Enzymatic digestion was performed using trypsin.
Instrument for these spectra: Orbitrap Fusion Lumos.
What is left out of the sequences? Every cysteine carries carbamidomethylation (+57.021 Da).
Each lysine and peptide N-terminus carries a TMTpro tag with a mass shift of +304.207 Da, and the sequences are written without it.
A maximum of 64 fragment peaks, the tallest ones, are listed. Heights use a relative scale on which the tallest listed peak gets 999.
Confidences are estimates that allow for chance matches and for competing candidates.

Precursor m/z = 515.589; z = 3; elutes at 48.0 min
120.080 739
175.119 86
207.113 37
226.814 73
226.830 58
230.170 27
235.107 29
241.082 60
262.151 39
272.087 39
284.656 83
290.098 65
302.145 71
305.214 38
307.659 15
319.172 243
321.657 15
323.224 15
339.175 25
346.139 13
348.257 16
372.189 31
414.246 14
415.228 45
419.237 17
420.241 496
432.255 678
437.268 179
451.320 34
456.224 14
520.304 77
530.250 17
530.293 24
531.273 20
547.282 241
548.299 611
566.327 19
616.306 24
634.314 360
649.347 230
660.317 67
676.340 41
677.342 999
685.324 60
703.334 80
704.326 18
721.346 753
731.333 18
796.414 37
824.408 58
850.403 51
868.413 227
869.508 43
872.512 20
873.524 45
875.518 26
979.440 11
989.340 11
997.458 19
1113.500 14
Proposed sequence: DQEFSSDLGSR
Confidence: confident, 99%
Molecular formula: C58[13C]7H102N16[15N]2O25 | Calculated mass: 1543.7439 Da | Explained intensity: 87% | Bonds covered: 10 of 10 | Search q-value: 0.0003
Fragment ions:
120.080 739 F immonium
175.119 86 y1
207.113 37 int FS-CO
226.814 73 n/a
226.830 58 n/a
230.170 27 n/a
235.107 29 int FS
241.082 60 n/a
262.151 39 y2
272.087 39 int SSD-H2O
284.656 83 n/a
290.098 65 int SSD
302.145 71 y3-NH3
305.214 38 whole tag
307.659 15 n/a
319.172 243 y3
321.657 15 n/a
323.224 15 n/a
339.175 25 n/a
346.139 13 n/a
348.257 16 n/a
372.189 31 n/a
414.246 14 y4-H2O
415.228 45 y4-NH3
419.237 17 n/a
420.241 496 b1
432.255 678 y4
437.268 179 n/a
451.320 34 n/a
456.224 14 n/a
520.304 77 a2
530.250 17 n/a
530.293 24 b2-H2O
531.273 20 b2-NH3
547.282 241 y5
548.299 611 b2
566.327 19 n/a
616.306 24 y6-H2O
634.314 360 y6
649.347 230 a3
660.317 67 b3-NH3
676.340 41 n/a
677.342 999 b3
685.324 60 n/a
703.334 80 y7-H2O
704.326 18 y7-NH3
721.346 753 y7
731.333 18 n/a
796.414 37 a4
824.408 58 b4
850.403 51 y8-H2O
868.413 227 y8
869.508 43 n/a
872.512 20 n/a
873.524 45 n/a
875.518 26 n/a
979.440 11 y9-H2O
989.340 11 n/a
997.458 19 y9
1113.500 14 b7